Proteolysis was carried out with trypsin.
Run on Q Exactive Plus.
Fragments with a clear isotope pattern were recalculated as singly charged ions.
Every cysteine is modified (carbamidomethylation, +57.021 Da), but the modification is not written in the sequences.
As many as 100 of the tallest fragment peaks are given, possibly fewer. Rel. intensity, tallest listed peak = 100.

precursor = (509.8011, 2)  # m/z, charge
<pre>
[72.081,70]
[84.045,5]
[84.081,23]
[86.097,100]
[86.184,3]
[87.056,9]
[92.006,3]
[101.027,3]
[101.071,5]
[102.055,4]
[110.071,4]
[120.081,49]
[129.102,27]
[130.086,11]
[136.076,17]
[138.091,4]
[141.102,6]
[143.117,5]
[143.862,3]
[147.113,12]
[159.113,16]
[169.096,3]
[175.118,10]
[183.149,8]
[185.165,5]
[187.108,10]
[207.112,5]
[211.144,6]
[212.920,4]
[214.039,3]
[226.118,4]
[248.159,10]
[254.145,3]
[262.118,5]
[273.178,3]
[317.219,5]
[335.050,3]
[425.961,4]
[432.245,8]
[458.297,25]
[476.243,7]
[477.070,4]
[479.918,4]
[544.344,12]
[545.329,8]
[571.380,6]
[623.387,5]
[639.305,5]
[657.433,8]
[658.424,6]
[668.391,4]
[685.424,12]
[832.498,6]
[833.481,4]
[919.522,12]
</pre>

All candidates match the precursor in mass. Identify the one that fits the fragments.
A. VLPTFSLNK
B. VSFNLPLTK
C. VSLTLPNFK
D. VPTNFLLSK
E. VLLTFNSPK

B

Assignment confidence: 99%
Assignments: y1+ (147.113), y2+ (248.159), y4+ (458.297), y5+ (571.380), y6+ (685.424), y7+ (832.498), y8+ (919.522), b2+ (187.108), y1-H2O+ (129.102), y1-NH3+ (130.086), y6-NH3+ (668.391), b2-H2O+ (169.096), a2+ (159.113), LP-CO internal (183.149), LP internal (211.144), FN internal (262.118), V immonium (72.081), K-NH3 immonium (84.081), L/I immonium (86.097), N immonium (87.056), F immonium (120.081)